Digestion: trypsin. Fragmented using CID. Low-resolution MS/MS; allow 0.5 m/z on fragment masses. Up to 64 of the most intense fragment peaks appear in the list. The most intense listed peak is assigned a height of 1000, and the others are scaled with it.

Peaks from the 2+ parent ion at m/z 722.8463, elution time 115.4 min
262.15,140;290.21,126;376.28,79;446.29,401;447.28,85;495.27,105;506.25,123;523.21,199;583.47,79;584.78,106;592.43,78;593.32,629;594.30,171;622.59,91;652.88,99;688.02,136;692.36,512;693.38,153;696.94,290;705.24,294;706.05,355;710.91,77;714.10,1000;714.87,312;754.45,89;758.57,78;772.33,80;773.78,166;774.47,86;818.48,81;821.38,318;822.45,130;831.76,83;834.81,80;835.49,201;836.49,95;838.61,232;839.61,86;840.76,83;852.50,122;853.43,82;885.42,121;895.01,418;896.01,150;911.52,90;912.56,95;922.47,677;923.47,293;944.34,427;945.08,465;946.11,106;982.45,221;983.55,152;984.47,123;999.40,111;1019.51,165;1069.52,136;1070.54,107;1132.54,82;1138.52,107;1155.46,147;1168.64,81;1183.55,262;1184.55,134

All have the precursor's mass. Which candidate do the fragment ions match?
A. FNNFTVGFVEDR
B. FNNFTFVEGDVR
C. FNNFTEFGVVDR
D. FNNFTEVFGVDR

Candidate D: FNNFTEVFGVDR.

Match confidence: 99%
Peak annotations: b2 = 262.15, y2 = 290.21, b3 = 376.28, y4 = 446.29, y4 isotope = 447.28, a4 = 495.27, b4-NH3 = 506.25, b4 = 523.21, y10-H2O 2+ = 583.47, y10 2+ = 592.43, y5 = 593.32, y5 isotope = 594.30, y6 = 692.36, y6 isotope = 693.38, prec-H2O 2+ = 714.10, y7 = 821.38, y7 isotope = 822.45, b7 = 852.50, b7 isotope = 853.43, y8 = 922.47, y8 isotope = 923.47, b8-NH3 = 982.45, b8-NH3 isotope = 983.55, b8 = 999.40, y9 = 1069.52, y9 isotope = 1070.54, b10-NH3 = 1138.52, b10 = 1155.46, y10 = 1183.55, y10 isotope = 1184.55